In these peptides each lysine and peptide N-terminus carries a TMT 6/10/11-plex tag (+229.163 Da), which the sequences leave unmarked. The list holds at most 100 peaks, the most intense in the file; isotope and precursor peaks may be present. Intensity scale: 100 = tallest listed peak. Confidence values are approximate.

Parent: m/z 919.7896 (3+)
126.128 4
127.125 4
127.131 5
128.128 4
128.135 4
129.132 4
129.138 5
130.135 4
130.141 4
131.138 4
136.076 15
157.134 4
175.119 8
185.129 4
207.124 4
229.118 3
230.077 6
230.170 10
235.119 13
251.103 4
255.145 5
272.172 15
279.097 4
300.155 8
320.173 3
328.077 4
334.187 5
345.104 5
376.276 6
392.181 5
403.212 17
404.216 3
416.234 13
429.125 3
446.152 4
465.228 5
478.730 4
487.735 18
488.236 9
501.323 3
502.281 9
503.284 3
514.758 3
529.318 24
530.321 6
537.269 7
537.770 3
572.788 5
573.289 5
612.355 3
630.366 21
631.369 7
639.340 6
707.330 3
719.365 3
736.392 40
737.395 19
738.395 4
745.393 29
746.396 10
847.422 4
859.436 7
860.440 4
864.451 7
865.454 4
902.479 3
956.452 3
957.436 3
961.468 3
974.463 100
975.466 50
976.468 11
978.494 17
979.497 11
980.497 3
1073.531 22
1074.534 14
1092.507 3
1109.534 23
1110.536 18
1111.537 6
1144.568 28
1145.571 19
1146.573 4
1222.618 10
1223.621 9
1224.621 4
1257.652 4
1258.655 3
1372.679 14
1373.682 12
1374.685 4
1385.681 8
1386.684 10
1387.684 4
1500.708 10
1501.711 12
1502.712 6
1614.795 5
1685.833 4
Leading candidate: GELTDNDVAIDYLMNQPHVMPR
Conf.: almost certain
Modifications: only the fixed ones
Molecular formula: C116[13C]4H190N31[15N]O38S2
Calculated monoisotopic mass: 2756.3465 Da
Mass error: +0.2 ppm
Intensity explained: 91%
Backbone bonds with an ion: 20 of 21
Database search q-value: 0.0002
Protein: UDP-glucose:glycoprotein glucosyltransferase (Uggt, Q09332)
Position in protein: 666-687
Organism: Drosophila melanogaster
Observed mass: 2756.347 Da
Order not fixed by the main ion series: G1-E2
Identified fragments:
126.128	tag reporter
127.125	tag reporter
127.131	tag reporter
128.128	tag reporter
128.135	tag reporter
129.132	tag reporter
129.138	tag reporter
130.135	tag reporter
130.141	tag reporter
131.138	tag reporter
136.076	Y immonium
157.134	internal AI-CO
175.119	y1
185.129	internal AI
207.124	internal PH-CO
229.118	internal ID
230.077	internal DN
230.170	whole tag
235.119	internal PH
251.103	internal DY-CO
255.145	y2-NH3
272.172	y2
279.097	internal DY
300.155	internal AID
320.173	y5(2+)
334.187	internal PHV
345.104	internal DND
392.181	internal IDY
403.212	y3
404.216	y3 isotope
416.234	b2
446.152	internal TDND
465.228	internal PHVM
501.323	a3
502.281	y4
503.284	y4 isotope
529.318	b3
530.321	b3 isotope
612.355	b4-H2O
630.366	b4
631.369	b4 isotope
639.340	y5
719.365	y6-NH3
736.392	y6
737.395	y6 isotope
738.395	y6 2nd isotope
745.393	b5
746.396	b5 isotope
847.422	y7-NH3
859.436	b6
860.440	b6 isotope
864.451	y7
865.454	y7 isotope
956.452	b7-H2O
957.436	b7-NH3
961.468	y8-NH3
974.463	b7
975.466	b7 isotope
976.468	b7 2nd isotope
978.494	y8
979.497	y8 isotope
980.497	y8 2nd isotope
1073.531	b8
1074.534	b8 isotope
1092.507	y9-NH3
1109.534	y9
1110.536	y9 isotope
1111.537	y9 2nd isotope
1144.568	b9
1145.571	b9 isotope
1146.573	b9 2nd isotope
1222.618	y10
1223.621	y10 isotope
1224.621	y10 2nd isotope
1257.652	b10
1258.655	b10 isotope
1372.679	b11
1373.682	b11 isotope
1374.685	b11 2nd isotope
1385.681	y11
1386.684	y11 isotope
1387.684	y11 2nd isotope
1500.708	y12
1501.711	y12 isotope
1502.712	y12 2nd isotope

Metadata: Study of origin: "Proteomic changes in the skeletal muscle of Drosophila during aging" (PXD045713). Sample species: Drosophila melanogaster. Conditions of this sample: run type: fraction series; strain: w1118; material: thorax (skeletal muscle), male; mixed conditions: age 1 week and 8 weeks; fraction: 12. Proteins were cut into peptides with trypsin. Recorded with HCD fragmentation (instrument: Orbitrap Fusion).